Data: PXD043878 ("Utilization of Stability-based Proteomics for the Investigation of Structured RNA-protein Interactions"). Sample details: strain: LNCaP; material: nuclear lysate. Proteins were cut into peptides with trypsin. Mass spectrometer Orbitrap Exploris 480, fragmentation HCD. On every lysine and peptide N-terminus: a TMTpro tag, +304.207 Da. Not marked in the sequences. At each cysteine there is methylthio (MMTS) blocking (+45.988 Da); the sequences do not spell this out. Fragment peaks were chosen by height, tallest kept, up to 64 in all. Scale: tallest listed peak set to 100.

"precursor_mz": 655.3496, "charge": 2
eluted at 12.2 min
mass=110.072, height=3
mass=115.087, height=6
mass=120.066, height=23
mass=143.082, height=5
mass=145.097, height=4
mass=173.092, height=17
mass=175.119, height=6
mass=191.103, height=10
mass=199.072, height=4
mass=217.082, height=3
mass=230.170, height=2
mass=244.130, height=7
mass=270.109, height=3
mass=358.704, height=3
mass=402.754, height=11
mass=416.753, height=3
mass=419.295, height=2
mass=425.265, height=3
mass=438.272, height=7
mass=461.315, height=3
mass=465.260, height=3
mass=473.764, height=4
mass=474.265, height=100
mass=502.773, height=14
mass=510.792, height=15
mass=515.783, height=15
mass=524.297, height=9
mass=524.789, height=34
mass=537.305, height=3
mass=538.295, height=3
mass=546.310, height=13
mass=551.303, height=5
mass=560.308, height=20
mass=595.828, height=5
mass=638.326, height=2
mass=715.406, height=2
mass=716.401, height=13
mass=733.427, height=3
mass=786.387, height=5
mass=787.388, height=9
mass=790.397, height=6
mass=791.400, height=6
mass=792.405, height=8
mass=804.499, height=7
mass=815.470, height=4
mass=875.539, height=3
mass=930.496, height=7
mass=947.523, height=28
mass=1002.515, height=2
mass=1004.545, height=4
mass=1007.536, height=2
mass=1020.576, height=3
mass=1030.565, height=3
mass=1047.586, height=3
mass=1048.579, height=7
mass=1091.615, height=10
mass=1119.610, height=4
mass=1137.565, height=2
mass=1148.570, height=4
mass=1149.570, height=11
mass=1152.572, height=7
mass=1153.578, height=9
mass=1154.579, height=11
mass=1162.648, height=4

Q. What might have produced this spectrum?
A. {"RGTGGVDTAAT": "99%"}

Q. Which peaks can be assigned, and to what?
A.
120.066,y1+
191.103,y2+
461.315,b1+
733.427,b5+
416.753,b6++
947.523,b7+
474.265,b7++
1048.579,b8+
524.789,b8++
1119.610,b9+
560.308,b9++
595.828,b10++
173.092,y2-H2O+
244.130,y3-H2O+
716.401,b5-NH3+
358.704,b5-NH3++
815.470,b6-NH3+
930.496,b7-NH3+
465.260,b7-H2O++
1030.565,b8-H2O+
515.783,b8-H2O++
551.303,b9-H2O++
1020.576,a8+
1091.615,a9+
115.087,internal-AA-CO
143.082,internal-AA
199.072,internal-DT-H2O
217.082,internal-DT

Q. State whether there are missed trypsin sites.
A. 1, located after R1.

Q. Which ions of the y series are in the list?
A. y1 and y2.

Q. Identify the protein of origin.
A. Creatine kinase U-type, mitochondrial (CKMT1A, P12532), residues 353 to 363.